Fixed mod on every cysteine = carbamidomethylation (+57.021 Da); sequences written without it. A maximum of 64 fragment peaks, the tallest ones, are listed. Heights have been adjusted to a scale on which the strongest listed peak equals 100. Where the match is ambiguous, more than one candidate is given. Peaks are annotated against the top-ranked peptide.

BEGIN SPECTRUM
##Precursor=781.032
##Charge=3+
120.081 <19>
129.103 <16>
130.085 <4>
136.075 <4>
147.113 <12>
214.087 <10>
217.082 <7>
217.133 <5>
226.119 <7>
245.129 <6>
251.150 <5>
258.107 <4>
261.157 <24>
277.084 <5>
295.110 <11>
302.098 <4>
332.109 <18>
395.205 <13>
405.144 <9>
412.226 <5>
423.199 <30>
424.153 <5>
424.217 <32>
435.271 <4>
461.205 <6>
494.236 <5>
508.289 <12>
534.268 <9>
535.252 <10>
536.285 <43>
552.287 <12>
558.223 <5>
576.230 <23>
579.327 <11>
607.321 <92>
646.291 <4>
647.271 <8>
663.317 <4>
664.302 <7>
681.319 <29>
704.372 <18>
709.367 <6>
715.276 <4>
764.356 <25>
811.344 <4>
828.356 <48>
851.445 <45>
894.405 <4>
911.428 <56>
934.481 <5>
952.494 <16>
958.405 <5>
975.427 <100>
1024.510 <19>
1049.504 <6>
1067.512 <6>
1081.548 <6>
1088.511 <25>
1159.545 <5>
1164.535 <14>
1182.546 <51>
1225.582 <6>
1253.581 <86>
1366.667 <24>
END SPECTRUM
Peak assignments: 975.427 [y7], 607.321 [b6], 1253.581 [b12], 911.428 [y7-CH4SO], 1182.546 [b11], 828.356 [y6], 851.445 [b8], 536.285 [b5], 424.217 [y3], 423.199 [b4], 681.319 [y5], 1088.511 [y8], 764.356 [y6-CH4SO], 261.157 [y2], 1366.667 [b13], 576.230 [int(PFTDD)], 120.081 [immonium F], 1024.510 [y8-CH4SO], 704.372 [b7], 332.109 [int(TDD)], 952.494 [b9], 129.103 [y1-H2O], 1164.535 [b11-H2O], 395.205 [a4], 508.289 [a5], 147.113 [y1], 295.110 [int(FM(+15.99))], 579.327 [a6], 535.252 [y4-NH3], 534.268 [b10++], 405.144 [int(M(+15.99)EQ)], 647.271 [int(PFTDDA)], 217.082 [int(TD)], 664.302 [y5-NH3], 245.129 [int(PF)], 461.205 [int(PFTD)], 1225.582 [a12], 1049.504 [b10-H2O], 1067.512 [b10], 217.133 [int(PF-CO)], 251.150 [int(LH)], 277.084 [int(M(+15.99)E)], 934.481 [b9-H2O], 958.405 [y7-NH3], 1159.545 [y9], 424.153 [int(FM(+15.99)E)], 435.271 [int(LHIA)], 130.085 [y1-NH3], 302.098 [int(DDA)], 663.317 [y5-H2O], 894.405 [y15-H2O++], 136.075 [immonium Y], 258.107 [int(EQ)]
Top hit: GDLHIAPFTDDALFM(+15.99)EQYNK (99%)
Mods: oxidation on M15
Formula: C105H153N25O34S
Cleavages seen: 15 of 19
Order not shown by the fragments: G1-H4, E16-Q17

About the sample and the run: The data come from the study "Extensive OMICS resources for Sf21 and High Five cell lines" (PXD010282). The study's record names Spodoptera frugiperda and Trichoplusia ni. Conditions of this sample: strain: High Five; material: cells; extract: tryptic peptides, high pH reversed-phase prefractionated; method: MaxQuant Andromeda peak list, HCD FTMS. Digest: trypsin. Fragments with a clear isotope pattern were recalculated as singly charged ions.